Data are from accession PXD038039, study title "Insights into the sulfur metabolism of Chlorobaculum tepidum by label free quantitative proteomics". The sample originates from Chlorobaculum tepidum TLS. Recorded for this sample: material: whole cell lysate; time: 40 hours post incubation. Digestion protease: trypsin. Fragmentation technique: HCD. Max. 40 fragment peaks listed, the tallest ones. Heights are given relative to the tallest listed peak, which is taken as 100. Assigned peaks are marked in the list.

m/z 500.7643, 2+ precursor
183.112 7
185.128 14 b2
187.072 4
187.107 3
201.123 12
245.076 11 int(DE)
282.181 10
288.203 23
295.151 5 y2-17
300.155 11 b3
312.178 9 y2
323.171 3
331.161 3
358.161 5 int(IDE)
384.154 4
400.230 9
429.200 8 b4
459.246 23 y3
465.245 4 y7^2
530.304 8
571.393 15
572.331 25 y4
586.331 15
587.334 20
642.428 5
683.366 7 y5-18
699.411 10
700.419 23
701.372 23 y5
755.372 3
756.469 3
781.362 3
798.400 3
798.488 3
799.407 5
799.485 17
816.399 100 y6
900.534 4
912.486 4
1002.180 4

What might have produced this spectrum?
AIDEIFHR [99%]
Probably mixed in: VTVLSVGPAR, charge 2, m/z 499.80; its peaks: 201.12: b2; 400.23: y4; 586.33: y6; 699.41: y7; 798.49: y8